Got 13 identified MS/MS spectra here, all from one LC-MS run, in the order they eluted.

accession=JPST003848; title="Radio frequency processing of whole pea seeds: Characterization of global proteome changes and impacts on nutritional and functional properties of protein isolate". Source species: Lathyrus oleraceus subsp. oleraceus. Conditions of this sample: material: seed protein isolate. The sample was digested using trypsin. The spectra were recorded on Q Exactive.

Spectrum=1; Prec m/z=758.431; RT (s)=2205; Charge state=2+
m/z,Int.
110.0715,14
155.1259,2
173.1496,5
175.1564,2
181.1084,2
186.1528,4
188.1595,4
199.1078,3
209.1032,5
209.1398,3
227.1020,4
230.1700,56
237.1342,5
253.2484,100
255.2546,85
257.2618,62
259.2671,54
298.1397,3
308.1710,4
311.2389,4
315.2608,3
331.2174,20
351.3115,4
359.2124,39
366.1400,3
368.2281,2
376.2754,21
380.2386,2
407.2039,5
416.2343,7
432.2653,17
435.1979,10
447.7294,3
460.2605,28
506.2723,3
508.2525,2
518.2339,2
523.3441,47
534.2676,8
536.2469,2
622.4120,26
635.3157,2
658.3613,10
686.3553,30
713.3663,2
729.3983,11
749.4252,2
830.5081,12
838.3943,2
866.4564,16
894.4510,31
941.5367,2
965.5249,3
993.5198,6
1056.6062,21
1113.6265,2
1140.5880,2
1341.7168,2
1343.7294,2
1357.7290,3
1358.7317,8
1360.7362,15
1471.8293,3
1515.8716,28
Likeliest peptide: [TMT6plex]-ETPEAHVFK[TMT6plex] (confident)
Peak annotations: 110.07 is immonium H; 230.17 is cleaved tag; 298.14 is internal PEA; 308.17 is internal AHV; 331.22 is a1; 359.21 is b1; 376.28 is y1; 380.24 is y4²⁺; 432.27 is a2; 435.20 is internal PEAH; 447.73 is b6²⁺; 460.26 is b2; 523.34 is y2; 534.27 is internal PEAHV; 622.41 is y3; 658.36 is a4; 686.36 is b4; 749.43 is prec-H2O²⁺; 830.51 is y5; 866.46 is a6; 894.45 is b6; 941.54 is y6-H2O; 965.52 is a7; 993.52 is b7; 1056.61 is y7; 1140.59 is b8

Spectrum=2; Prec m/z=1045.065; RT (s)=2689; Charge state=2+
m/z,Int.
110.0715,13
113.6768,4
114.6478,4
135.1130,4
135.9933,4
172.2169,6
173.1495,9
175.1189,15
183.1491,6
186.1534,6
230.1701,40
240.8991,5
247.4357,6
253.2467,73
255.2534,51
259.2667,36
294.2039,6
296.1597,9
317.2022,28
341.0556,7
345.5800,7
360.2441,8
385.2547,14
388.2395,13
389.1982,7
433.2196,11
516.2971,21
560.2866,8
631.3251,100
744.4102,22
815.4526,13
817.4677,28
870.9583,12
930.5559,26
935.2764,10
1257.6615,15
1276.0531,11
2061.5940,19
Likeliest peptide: [TMT6plex]-SAQDIANTELPPTHPIR (confident)
Peak annotations: 110.07 is immonium H; 175.12 is y1; 230.17 is cleaved tag; 296.16 is internal PPT; 317.20 is b1; 360.24 is a2; 385.25 is y3; 388.24 is b2; 433.22 is internal PPTH; 516.30 is b3; 631.33 is b4; 744.41 is b5; 815.45 is b6; 817.47 is y7; 930.56 is y8; 1257.66 is y11-NH3

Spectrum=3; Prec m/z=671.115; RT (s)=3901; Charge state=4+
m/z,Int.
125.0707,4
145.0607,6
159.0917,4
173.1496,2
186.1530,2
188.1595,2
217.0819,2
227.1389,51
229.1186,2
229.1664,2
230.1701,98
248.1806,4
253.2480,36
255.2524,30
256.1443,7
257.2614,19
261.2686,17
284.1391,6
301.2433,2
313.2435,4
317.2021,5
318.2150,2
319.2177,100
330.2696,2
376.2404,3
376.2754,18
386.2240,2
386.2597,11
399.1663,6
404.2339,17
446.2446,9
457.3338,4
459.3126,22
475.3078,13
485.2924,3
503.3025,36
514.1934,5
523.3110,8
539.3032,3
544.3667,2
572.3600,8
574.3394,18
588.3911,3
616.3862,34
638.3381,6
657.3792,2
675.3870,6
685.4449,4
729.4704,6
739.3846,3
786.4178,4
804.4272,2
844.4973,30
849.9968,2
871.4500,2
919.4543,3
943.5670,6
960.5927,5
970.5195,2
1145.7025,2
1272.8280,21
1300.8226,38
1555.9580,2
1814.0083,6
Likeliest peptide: [TMT6plex]-SSVLLDVK[TMT6plex]PWDDETDM[Oxidation]K[TMT6plex] (confident)
Peak annotations: 159.09 is immonium W; 230.17 is cleaved tag; 317.20 is b1; 376.24 is a2; 376.28 is y1; 386.22 is b2-H2O; 399.17 is internal PWD; 404.23 is b2; 459.31 is y2-CH4SO; 475.31 is a3; 485.29 is b3-H2O; 503.30 is b3; 514.19 is internal PWDD; 523.31 is y2; 572.36 is internal DVK[TMT6plex]; 574.34 is y3-CH4SO; 588.39 is a4; 616.39 is b4; 638.34 is y3; 675.39 is y4-CH4SO; 685.44 is internal LDVK[TMT6plex]; 729.47 is b5; 739.38 is y4; 804.43 is y5-CH4SO; 844.50 is b6; 850.00 is b11²⁺; 919.45 is y6-CH4SO; 943.57 is b7; 1272.83 is a8; 1300.82 is b8; 1814.01 is b12

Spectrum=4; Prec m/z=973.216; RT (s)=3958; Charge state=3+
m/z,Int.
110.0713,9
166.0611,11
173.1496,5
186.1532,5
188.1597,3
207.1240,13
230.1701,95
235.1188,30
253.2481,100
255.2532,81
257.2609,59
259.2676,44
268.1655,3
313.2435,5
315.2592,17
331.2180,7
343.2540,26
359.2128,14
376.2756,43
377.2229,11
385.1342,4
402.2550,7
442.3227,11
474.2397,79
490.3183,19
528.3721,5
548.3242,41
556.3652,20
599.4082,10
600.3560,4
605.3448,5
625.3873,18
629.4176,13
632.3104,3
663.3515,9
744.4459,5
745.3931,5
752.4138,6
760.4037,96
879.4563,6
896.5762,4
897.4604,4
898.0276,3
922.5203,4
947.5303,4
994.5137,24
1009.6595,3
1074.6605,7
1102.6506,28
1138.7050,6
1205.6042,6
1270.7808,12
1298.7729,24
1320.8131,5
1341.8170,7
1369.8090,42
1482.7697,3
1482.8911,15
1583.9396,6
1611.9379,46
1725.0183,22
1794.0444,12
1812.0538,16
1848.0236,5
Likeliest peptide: [TMT6plex]-ENGTLK[TMT6plex]PVAIELSLPHPDGDK[TMT6plex] (probable)
Peak annotations: 110.07 is immonium H; 230.17 is cleaved tag; 268.17 is internal PVA; 331.22 is a1; 359.21 is b1; 376.28 is y1; 385.13 is internal PDGD; 548.32 is y3; 629.42 is internal GTLK[TMT6plex]; 663.35 is y4; 760.40 is y5; 879.46 is y6-H2O; 897.46 is y6; 994.51 is y7; 1794.04 is b13-NH3

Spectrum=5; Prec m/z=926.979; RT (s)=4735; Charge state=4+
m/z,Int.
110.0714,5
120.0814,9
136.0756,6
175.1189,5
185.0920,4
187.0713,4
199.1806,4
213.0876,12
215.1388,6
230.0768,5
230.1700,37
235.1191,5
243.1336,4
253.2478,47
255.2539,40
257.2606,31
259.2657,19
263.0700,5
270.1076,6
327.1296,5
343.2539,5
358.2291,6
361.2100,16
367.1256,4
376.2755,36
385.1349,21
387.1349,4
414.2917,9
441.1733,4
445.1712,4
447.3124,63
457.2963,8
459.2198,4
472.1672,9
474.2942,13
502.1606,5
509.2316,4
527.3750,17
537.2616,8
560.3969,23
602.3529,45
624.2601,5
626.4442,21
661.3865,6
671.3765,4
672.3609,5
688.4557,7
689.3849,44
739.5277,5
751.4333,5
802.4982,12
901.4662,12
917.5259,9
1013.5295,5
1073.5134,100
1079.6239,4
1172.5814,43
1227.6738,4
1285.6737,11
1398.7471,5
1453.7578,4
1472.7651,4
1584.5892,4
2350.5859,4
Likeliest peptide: [TMT6plex]-MLQSPDGDVIISNDGATILEQM[Oxidation]DVDNQIAK[TMT6plex] (confident)
Peak annotations: 185.09 is internal SP; 213.09 is internal PD; 215.14 is internal TI; 230.08 is internal ND; 230.17 is cleaved tag; 243.13 is internal LE; 263.07 is internal M[Oxidation]D; 270.11 is internal PDG; 361.21 is b1; 376.28 is y1; 385.13 is internal PDGD; 447.31 is y2; 474.29 is b2; 560.40 is y3; 602.35 is b3; 661.39 is a4; 671.38 is b4-H2O; 672.36 is b4-NH3; 688.46 is y4; 689.38 is b4; 802.50 is y5; 901.47 is b6; 917.53 is y6; 1073.51 is b8; 1172.58 is b9; 1285.67 is b10; 1398.75 is b11

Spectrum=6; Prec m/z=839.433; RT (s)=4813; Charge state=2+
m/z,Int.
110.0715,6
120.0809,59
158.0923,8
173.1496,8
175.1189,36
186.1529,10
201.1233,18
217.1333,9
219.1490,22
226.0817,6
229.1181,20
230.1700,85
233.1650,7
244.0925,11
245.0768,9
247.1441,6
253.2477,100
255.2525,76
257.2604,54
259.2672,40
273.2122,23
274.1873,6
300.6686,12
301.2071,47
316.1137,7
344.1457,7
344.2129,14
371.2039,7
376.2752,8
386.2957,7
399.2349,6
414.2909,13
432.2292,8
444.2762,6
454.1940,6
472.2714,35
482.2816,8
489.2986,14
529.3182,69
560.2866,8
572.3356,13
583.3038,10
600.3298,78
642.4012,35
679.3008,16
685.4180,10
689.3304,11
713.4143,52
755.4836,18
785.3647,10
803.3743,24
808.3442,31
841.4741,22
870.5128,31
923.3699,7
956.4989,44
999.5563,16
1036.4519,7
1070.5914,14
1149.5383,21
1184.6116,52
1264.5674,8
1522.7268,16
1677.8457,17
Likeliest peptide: [+229.1629]-AIDLIDEAC[+45.9877]ANVR (probable)
Peak annotations: 158.09 is y1-NH3; 175.12 is y1; 230.17 is cleaved tag; 273.21 is a1; 274.19 is y2; 301.21 is b1; 316.11 is internal DEA; 371.20 is y3-NH3; 386.30 is a2; 414.29 is b2; 529.32 is b3; 642.40 is b4; 679.30 is y6; 689.33 is y12²⁺; 755.48 is b5; 808.34 is y7; 870.51 is b6; 923.37 is y8; 999.56 is b7; 1036.45 is y9; 1070.59 is b8; 1149.54 is y10; 1264.57 is y11; 1677.85 is prec

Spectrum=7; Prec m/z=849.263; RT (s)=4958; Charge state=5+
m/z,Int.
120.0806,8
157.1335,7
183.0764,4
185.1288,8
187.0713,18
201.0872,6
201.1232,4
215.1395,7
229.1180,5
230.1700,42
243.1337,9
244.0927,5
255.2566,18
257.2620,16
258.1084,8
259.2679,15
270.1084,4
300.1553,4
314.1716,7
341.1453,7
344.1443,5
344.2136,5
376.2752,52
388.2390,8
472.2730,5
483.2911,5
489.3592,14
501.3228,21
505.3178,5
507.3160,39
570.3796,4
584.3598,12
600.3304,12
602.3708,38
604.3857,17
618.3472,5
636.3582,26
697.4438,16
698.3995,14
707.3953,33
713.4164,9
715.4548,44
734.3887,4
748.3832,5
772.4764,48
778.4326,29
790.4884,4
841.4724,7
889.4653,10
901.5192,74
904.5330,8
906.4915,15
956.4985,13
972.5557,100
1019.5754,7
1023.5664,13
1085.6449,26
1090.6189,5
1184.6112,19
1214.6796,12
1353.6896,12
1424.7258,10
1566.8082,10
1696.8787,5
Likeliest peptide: [TMT6plex]-SAITIGEALEASALTPAGDK[TMT6plex]PLDQSDAAAIQAAEMK[TMT6plex] (probable)
Peak annotations: 157.13 is internal AI-CO; 183.08 is internal EA-H2O; 185.13 is internal AI; 187.07 is internal GE; 201.09 is internal EA; 201.12 is internal LD-CO; 215.14 is internal IT; 229.12 is internal LD; 230.17 is cleaved tag; 243.13 is internal LE; 244.09 is internal DQ; 258.11 is internal GEA; 300.16 is internal IGE; 314.17 is internal EAL; 341.15 is internal PAGD; 376.28 is y1; 388.24 is b2; 501.32 is b3; 507.32 is y2; 584.36 is b4-H2O; 602.37 is b4; 618.35 is y3-H2O; 636.36 is y3; 697.44 is b5-H2O; 698.40 is internal PAGDK[TMT6plex]; 707.40 is y4; 715.45 is b5; 772.48 is b6; 778.43 is y5; 889.47 is y6-NH3; 901.52 is b7; 906.49 is y6; 972.56 is b8; 1019.58 is y7; 1085.64 is b9; 1090.62 is y8; 1214.68 is b10

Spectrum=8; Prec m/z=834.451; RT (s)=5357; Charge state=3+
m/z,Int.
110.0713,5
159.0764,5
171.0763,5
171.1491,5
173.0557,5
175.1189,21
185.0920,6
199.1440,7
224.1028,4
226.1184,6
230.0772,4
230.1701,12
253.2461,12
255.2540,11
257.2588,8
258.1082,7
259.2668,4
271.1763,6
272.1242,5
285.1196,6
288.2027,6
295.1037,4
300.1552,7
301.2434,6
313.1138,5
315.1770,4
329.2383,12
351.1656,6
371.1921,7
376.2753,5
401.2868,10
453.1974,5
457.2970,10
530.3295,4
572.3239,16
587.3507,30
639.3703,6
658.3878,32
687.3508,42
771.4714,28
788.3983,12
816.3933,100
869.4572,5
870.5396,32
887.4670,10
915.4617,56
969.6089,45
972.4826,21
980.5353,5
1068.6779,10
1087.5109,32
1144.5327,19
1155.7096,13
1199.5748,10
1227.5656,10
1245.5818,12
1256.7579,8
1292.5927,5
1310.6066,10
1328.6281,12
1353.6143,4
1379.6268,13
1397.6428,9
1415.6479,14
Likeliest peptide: [TMT6plex]-VQDDEVGDGTTSVVVLAGELLR (confident)
Peak annotations: 159.08 is internal GT; 171.15 is internal VV-CO; 173.06 is internal GD; 175.12 is y1; 199.14 is internal VV; 230.08 is internal GDG; 230.17 is cleaved tag; 258.11 is internal AGE; 271.18 is y2-NH3; 272.12 is internal VGD; 288.20 is y2; 300.16 is internal GEL; 301.24 is a1; 329.24 is b1; 371.19 is internal LAGE; 401.29 is y3; 457.30 is b2; 530.33 is y4; 572.32 is b3; 587.35 is y5; 658.39 is y6; 687.35 is b4; 771.47 is y7; 788.40 is a5; 816.39 is b5; 870.54 is y8; 887.47 is a6; 915.46 is b6; 969.61 is y9; 972.48 is b7; 1068.68 is y10; 1087.51 is b8; 1144.53 is b9; 1155.71 is y11; 1227.57 is b10-H2O; 1245.58 is b10; 1256.76 is y12; 1328.63 is b11-H2O; 1415.65 is b12-H2O

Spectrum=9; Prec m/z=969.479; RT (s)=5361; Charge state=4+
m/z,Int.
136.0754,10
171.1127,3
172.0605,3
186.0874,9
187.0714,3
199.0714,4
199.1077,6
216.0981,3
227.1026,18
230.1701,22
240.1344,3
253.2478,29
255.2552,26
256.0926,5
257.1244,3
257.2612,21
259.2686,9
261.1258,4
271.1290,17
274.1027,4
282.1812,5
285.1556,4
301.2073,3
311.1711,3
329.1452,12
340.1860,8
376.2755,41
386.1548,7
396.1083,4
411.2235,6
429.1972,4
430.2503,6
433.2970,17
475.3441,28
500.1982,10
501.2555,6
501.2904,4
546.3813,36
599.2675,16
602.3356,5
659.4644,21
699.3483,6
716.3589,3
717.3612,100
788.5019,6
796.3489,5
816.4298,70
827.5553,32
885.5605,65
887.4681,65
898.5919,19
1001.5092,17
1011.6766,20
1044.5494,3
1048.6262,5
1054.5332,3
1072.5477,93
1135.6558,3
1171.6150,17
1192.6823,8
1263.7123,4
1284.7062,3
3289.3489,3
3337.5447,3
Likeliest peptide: [+229.1629]-AEATDVANAVLDGTDC[+45.9877]VM[+15.9949]LSGESAAGSYPELAVK[+229.1629] (probable)
Peak annotations: 136.08 is immonium Y; 171.11 is internal VA; 186.09 is internal AN; 187.07 is internal GE; 199.11 is internal PE-CO; 216.10 is internal AGS; 227.10 is internal PE; 230.17 is cleaved tag; 256.09 is internal DGT-H2O; 257.12 is internal ANA; 261.13 is internal M[+15.9949]L; 274.10 is internal DGT; 285.16 is internal VAN; 301.21 is b1; 340.19 is internal PEL; 376.28 is y1; 396.11 is internal C[+45.9877]VM[+15.9949]; 411.22 is internal PELA; 430.25 is b2; 475.34 is y2; 501.29 is b3; 546.38 is y3; 602.34 is b4; 659.46 is y4; 699.35 is b5-H2O; 717.36 is b5; 788.50 is y5; 816.43 is b6; 885.56 is y6; 887.47 is b7; 1001.51 is b8; 1044.55 is a9; 1048.63 is y7; 1054.53 is b9-H2O; 1072.55 is b9; 1135.66 is y8; 1171.62 is b10; 1192.68 is y9; 1263.71 is y10; 1284.71 is b11

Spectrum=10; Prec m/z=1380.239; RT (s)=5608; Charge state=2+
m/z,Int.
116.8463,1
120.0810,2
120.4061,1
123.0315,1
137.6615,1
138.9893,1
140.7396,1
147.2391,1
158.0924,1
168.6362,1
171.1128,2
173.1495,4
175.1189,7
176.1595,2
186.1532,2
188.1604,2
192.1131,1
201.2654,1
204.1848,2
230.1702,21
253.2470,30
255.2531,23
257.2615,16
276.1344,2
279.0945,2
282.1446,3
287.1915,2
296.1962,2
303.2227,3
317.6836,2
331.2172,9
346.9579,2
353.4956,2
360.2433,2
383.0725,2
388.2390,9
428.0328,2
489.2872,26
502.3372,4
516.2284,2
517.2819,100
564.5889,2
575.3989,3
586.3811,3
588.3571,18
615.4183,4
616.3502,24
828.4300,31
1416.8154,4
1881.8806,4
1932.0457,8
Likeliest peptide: [TMT6plex]-TGEVPDPTTTDNAEFQLVLTIIR (probable)
Peak annotations: 120.08 is immonium F; 158.09 is y1-NH3; 175.12 is y1; 230.17 is cleaved tag; 276.13 is internal FQ; 303.22 is a1; 331.22 is b1; 360.24 is a2; 388.24 is b2; 489.29 is a3; 502.34 is y4; 516.23 is internal PTTTD; 517.28 is b3; 588.36 is a4; 615.42 is y5; 616.35 is b4; 828.43 is b6; 1416.82 is y12; 1932.05 is y17

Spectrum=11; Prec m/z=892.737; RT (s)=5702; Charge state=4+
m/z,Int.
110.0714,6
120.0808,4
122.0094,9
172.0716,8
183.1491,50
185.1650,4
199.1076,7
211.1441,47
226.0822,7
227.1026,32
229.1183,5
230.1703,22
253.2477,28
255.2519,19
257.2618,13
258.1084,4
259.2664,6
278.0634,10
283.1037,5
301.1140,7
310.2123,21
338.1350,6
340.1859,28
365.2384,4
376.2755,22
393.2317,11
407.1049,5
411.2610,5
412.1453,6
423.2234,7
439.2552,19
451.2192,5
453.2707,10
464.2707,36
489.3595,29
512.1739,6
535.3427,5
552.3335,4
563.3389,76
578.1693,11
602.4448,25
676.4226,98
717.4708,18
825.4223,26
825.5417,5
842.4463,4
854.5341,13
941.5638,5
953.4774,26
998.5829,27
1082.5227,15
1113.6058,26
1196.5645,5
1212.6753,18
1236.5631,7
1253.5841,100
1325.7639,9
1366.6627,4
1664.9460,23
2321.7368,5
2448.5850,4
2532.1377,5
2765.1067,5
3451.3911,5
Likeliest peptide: [+229.1629]-YAVIC[+45.9877]QENGLVPIVEPEILVDGSHDILK[+229.1629] (probable)
Peak annotations: 110.07 is immonium H; 172.07 is internal NG; 183.15 is internal PI-CO; 199.11 is internal EP-CO; 211.14 is internal PI; 227.10 is internal EP; 229.12 is internal VE; 230.17 is cleaved tag; 258.11 is internal QE; 278.06 is internal C[+45.9877]Q; 283.10 is internal ENG-H2O; 301.11 is internal ENG; 310.21 is internal LVP; 340.19 is internal PEI; 365.24 is a1; 376.28 is y1; 393.23 is b1; 407.10 is internal C[+45.9877]QE; 439.26 is internal PIVE; 453.27 is internal PEIL; 464.27 is b2; 489.36 is y2; 535.34 is a3; 563.34 is b3; 602.44 is y3; 676.42 is b4; 717.47 is y4; 825.42 is b5; 854.53 is y5; 941.56 is y6; 953.48 is b6; 998.58 is y7; 1082.52 is b7; 1113.61 is y8; 1196.56 is b8; 1212.68 is y9; 1236.56 is b9-NH3; 1253.58 is b9; 1325.76 is y10; 1366.66 is b10; 1664.95 is y13

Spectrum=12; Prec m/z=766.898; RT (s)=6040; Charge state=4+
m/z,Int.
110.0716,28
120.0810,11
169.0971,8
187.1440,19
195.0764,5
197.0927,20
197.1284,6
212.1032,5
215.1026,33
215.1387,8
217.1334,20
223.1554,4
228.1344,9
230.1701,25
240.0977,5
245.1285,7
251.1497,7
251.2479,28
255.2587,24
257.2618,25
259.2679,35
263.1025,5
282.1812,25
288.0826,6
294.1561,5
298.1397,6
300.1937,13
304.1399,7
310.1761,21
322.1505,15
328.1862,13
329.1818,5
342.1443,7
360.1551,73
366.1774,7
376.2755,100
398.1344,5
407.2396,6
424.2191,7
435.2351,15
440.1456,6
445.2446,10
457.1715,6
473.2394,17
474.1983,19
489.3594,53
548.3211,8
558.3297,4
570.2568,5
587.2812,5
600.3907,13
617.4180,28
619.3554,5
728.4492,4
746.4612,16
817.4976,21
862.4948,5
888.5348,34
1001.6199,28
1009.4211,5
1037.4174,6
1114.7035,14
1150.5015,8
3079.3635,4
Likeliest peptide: [Acetyl]-ATINPFDLLGDDAEDPSHLIAAEQLK[TMT6plex] (probable)
Peak annotations: 110.07 is immonium H; 120.08 is immonium F; 187.14 is internal TI-CO; 197.09 is b2-H2O; 197.13 is internal TI-H2O; 212.10 is internal NP; 215.10 is b2; 215.14 is internal TI; 217.13 is internal PF-CO; 223.16 is internal HL-CO; 228.13 is internal IN; 230.17 is cleaved tag; 245.13 is internal PF; 251.15 is internal HL; 263.10 is internal FD; 288.08 is internal GDD; 300.19 is a3; 304.14 is internal PSH-H2O; 310.18 is b3-H2O; 322.15 is internal PSH; 328.19 is b3; 329.18 is internal TIN; 360.16 is internal PFD; 376.28 is y1; 424.22 is b4-H2O; 435.24 is internal PSHL; 473.24 is internal PFDL; 474.20 is internal NPFD; 489.36 is y2; 548.32 is internal PSHLI; 600.39 is y3-NH3; 617.42 is y3; 619.36 is internal PSHLIA; 728.45 is y4-H2O; 746.46 is y4; 817.50 is y5; 888.53 is y6; 1001.62 is y7; 1114.70 is y8

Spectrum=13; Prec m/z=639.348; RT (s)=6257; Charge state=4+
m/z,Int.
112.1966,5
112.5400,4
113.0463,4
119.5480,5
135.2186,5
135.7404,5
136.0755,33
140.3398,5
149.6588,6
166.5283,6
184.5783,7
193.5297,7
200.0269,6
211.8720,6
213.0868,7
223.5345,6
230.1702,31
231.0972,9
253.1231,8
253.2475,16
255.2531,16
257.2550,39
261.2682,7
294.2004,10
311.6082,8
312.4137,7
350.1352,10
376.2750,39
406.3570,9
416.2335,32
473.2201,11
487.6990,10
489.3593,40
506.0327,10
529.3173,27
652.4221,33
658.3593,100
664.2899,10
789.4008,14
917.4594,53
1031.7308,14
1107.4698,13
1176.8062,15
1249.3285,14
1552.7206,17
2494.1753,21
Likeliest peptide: [TMT6plex]-ADLEMQIESLTEELAYLK[TMT6plex] (probable)
Peak annotations: 136.08 is immonium Y; 213.09 is internal TE-H2O; 230.17 is cleaved tag; 231.10 is internal TE; 376.28 is y1; 416.23 is b2; 473.22 is internal LTEE; 489.36 is y2; 529.32 is b3; 652.42 is y3; 658.36 is b4; 789.40 is b5; 917.46 is b6